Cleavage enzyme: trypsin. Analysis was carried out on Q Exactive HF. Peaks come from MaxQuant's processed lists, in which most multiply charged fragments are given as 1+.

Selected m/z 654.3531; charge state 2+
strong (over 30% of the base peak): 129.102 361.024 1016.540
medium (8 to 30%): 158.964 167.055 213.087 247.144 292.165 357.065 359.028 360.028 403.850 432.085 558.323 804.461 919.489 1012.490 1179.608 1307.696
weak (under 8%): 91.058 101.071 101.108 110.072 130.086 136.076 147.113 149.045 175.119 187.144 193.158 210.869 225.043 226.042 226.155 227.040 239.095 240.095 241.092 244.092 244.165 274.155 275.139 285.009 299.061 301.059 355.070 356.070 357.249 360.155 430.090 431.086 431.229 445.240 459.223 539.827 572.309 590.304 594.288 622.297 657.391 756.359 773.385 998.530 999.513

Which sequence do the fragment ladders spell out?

With m/z 654.3531 and charge 2+, the precursor has a neutral mass of 1306.692 Da.

We read the y series from the C-terminus, starting from water plus a proton (19.018):
y1 147.113: +128.095 = K
y2 244.165: +97.052 = P
y4 445.240: +201.075 = possibly N + S (order not shown)
y5 558.323: +113.083 = L/I
y6 657.391: +99.068 = V
y7 804.461: +147.070 = F
y8 919.489: +115.028 = D
y9 1016.540: +97.051 = P
y10 1179.608: +163.068 = Y
Spacing between the final y ion and MH+: 128.09 = K

Reading, N- to C-terminus: KYPDFVL[gap 201.075]PK (unresolved stretches are given as masses). L = Leu or Ile.

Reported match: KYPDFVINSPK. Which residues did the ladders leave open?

Gap 201.075 -> NS (201.075)
The peptide's calculated mass is 1306.692 Da.

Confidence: 0.99
Peak assignments: {"y1": 147.113, "y2": 244.165, "y4": 445.240, "y5": 558.323, "y6": 657.391, "y7": 804.461, "y8": 919.489, "y9": 1016.540, "y10": 1179.608, "y10^2": 590.304, "b2": 292.165, "y1-18": 129.102, "y1-17": 130.086, "y2-18": 226.155, "y9-18": 998.530, "y9-17": 999.513, "b2-18": 274.155, "b2-17": 275.139, "a1": 101.108, "p": 1307.696, "int. PDF": 360.155, "int. PDFV": 459.223, "int. PDFVI": 572.309, "imm Y": 136.076}